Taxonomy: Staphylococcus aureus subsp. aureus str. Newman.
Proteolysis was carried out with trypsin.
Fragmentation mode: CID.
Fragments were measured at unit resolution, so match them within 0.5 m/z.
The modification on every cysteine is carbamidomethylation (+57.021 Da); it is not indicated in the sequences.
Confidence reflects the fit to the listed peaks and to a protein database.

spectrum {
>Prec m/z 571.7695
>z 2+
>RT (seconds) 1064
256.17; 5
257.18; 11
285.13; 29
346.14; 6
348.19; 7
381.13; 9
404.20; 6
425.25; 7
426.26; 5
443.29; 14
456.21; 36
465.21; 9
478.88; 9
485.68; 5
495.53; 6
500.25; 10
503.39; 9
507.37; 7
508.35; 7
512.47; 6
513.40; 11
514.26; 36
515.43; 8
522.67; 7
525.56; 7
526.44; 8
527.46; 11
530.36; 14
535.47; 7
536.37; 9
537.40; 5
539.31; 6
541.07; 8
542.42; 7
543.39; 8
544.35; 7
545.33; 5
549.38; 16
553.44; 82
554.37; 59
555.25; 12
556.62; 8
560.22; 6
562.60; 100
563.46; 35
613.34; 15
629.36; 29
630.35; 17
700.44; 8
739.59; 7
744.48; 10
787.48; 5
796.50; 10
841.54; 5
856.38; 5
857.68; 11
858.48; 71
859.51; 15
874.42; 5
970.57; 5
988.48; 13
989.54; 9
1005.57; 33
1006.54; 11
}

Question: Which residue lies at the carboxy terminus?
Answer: K (lysine).

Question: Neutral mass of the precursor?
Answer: Multiplying (m/z − 1.00728) by 2 gives a neutral mass of 1141.524 Da.

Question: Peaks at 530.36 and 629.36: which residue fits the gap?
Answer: Spacing 99.00 -> valine (V), residue mass 99.07.

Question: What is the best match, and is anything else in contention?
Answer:
1. HFNDVSSSNK[+8.0142] - almost certain, 99%

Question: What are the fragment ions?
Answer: 257.18 a2 | 285.13 b2 | 381.13 b3-H2O | 425.25 y4-H2O | 443.29 y4 | 503.39 y9^2 | 514.26 b4 | 515.43 b4 M+1 | 530.36 y5 | 562.60 precursor-H2O^2 | 613.34 b5 | 629.36 y6 | 700.44 b6 | 744.48 y7 | 787.48 b7 | 856.38 b8-H2O | 858.48 y8 | 859.51 y8 M+1 | 874.42 b8 | 970.57 b9-H2O | 988.48 b9 | 989.54 b9 M+1 | 1005.57 y9 | 1006.54 y9 M+1